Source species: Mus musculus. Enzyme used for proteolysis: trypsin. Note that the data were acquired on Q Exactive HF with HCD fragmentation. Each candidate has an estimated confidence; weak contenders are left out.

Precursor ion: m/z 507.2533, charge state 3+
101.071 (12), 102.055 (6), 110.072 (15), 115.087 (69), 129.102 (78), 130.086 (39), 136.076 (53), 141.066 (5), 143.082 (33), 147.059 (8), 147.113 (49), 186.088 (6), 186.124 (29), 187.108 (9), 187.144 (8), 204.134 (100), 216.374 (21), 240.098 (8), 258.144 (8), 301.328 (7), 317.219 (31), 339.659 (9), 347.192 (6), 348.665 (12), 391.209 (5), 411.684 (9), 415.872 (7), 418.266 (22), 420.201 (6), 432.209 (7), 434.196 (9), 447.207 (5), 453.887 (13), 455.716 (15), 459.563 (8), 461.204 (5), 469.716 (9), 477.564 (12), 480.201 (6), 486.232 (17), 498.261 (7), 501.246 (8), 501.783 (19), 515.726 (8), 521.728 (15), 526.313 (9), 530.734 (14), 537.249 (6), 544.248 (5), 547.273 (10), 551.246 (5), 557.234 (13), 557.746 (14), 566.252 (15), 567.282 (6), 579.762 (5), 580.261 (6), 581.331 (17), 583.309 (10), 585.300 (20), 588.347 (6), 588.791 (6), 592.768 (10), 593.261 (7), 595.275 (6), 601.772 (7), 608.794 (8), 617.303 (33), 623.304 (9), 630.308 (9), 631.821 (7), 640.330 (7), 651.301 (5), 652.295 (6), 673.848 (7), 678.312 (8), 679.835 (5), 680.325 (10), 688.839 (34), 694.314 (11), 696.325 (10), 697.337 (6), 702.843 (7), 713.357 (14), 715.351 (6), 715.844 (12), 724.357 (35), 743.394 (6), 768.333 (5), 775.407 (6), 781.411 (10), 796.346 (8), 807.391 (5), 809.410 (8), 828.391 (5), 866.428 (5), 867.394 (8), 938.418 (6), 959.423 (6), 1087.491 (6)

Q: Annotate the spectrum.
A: 147.113: y1 +K | 347.192: y3 +AE | 547.273: y5 +AE | 694.314: y6 +M(ox) | 807.391: y7 +L | 486.232: b4 | 585.300: b5 +V | 713.357: b6 +Q | 129.102: y1-H2O | 130.086: y1-NH3 | 258.144: y2-H2O | 630.308: y6-CH4SO | 743.394: y7-CH4SO | 608.794: y11-H2O²⁺ | 696.325: b6-NH3 | 809.410: b7-NH3 | 678.312: b12-H2O²⁺ | 102.055: a1 | 501.246: precursor-H2O³⁺ | 101.071: imm. Q

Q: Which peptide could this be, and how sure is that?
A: EREAVQLM(ox)AEAEK (99%)

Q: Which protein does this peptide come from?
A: Beta-soluble NSF attachment protein (Napb, P28663), residues 7 to 19.

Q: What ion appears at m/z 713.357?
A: m/z 713.357 is labelled b6, which refers to the first 6 residues (EREAVQ), charge 1+.

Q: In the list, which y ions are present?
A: y1, y3, y5, y6 and y7.